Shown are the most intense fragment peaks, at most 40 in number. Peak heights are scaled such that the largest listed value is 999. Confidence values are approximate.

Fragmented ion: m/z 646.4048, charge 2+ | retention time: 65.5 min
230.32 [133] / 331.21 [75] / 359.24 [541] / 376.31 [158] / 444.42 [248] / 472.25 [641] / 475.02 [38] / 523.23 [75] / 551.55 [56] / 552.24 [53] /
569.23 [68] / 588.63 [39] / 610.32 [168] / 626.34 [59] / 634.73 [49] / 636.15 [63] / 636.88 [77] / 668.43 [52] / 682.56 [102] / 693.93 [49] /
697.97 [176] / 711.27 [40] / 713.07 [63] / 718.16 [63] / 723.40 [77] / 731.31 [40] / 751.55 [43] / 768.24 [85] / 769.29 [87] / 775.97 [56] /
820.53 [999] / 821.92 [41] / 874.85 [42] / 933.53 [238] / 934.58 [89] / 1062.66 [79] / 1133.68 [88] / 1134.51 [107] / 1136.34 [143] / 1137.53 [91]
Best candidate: [TMT6plex]-ELPLSFK[TMT6plex], low; [TMT6plex]-ELPISFK[TMT6plex], low
Neutral mass: 1290.795 Da
Labelled peaks for the first candidate: 820.53 -> y5 | 472.25 -> b2 | 359.24 -> b1 | 444.42 -> a2 | 933.53 -> y6 | 610.32 -> y3 | 376.31 -> y1 | 682.56 -> b4 | 934.58 -> y6 13C | 769.29 -> b5 | 723.40 -> y4 | 523.23 -> y2 | 331.21 -> a1 | 569.23 -> b3 | 552.24 -> b3-NH3 | 751.55 -> b5-H2O

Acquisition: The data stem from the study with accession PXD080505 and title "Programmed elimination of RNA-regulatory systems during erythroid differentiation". The study's record names Homo sapiens and Mus musculus. The sample: material: sorted blood reticulocytes; method: TMT multiplexed, SPS-MS3 with FAIMS; fraction: BPRP fraction 02. Digestion: trypsin. Which fragmentation method? CID. Fragment tolerance: 0.5 m/z.